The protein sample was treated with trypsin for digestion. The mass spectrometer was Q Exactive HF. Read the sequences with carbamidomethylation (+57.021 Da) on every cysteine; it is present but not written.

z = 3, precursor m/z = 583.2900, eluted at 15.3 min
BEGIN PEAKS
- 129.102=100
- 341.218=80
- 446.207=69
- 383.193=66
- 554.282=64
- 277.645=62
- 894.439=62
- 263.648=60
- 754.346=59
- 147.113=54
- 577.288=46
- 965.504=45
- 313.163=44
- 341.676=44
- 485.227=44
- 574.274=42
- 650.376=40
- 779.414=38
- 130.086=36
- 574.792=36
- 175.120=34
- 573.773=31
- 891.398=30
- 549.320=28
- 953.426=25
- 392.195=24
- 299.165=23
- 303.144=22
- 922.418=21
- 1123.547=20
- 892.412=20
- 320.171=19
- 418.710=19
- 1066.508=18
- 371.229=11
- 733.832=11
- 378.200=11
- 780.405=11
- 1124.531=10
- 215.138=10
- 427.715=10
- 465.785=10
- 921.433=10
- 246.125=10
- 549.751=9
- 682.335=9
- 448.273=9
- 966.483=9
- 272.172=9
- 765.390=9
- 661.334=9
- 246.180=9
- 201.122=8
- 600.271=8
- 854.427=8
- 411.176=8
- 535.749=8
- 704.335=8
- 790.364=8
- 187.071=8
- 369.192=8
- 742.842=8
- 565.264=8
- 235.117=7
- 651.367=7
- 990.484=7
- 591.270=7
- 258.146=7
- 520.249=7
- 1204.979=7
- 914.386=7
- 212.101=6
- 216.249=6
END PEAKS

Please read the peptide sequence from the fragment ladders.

The neutral mass calculated from the precursor m/z 583.2900 and charge 3+ is 1746.848 Da.

y ladder as read from the C-terminus, with water plus a proton (19.018) as the base:
y1 147.113: +128.095 = K
y2 246.180: +99.067 = V
y4 448.273: +202.093 = possibly A + M, or T + T (order not shown)
y5 549.320: +101.047 = T
y6 650.376: +101.056 = T
y7 779.414: +129.038 = E
y8 894.439: +115.025 = D
y10 1066.508: +172.069 = possibly A + T (order not shown)
y11 1123.547: +57.039 = G
Delta (MH+ - last y): 624.31 = an unresolved gap

Beginning at a proton (1.007), read the b ions from the N-terminus:
b2 320.171: +319.164 = possibly R + Y (order not shown)
b4 554.282: +234.111 = possibly A + Y, or F + S, or H + P (order not shown)
b ion 682.335: +128.053 = possibly Q, or A + G (order not shown)
b ion 854.427: +172.092 = possibly A + T (order not shown)

Given the precursor mass, the b ion at 554.282 and the y ion at 1123.547 break bonds that are 71.03 apart: A

These singly charged ions give only part of the sequence: [gap 319.164][gap 234.111]AG[gap 172.092]DETT[gap 202.093]VK.

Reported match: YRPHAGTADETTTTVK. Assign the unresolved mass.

YR weighs 319.164, for the gap of 319.164.
PH weighs 234.112, for the gap of 234.111.
TA weighs 172.085, for the gap of 172.092.
TT weighs 202.095, for the gap of 202.093.
Its calculated mass is 1746.854 Da, and the precursor gives 1746.848.

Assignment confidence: 0.99
Interpreted peaks: y1-H2O+ = 129.10 | y1-NH3+ = 130.09 | y1+ = 147.11 | internal-AD = 187.07 | internal-TV = 201.12 | internal-PH = 235.12 | y2+ = 246.18 | b4++ = 277.65 | b2-NH3+ = 303.14 | b5++ = 313.16 | b2+ = 320.17 | b6++ = 341.68 | b7-H2O++ = 383.19 | b7++ = 392.20 | b8-H2O++ = 418.71 | b8++ = 427.72 | y4+ = 448.27 | b9++ = 485.23 | y5+ = 549.32 | b10++ = 549.75 | b4+ = 554.28 | parent-H2O+++ = 577.29 | b11-H2O++ = 591.27 | b11++ = 600.27 | y6+ = 650.38 | b6+ = 682.34 | b14-H2O++ = 742.84 | y7+ = 779.41 | b8+ = 854.43 | y8+ = 894.44 | y10+ = 1066.51 | y11+ = 1123.55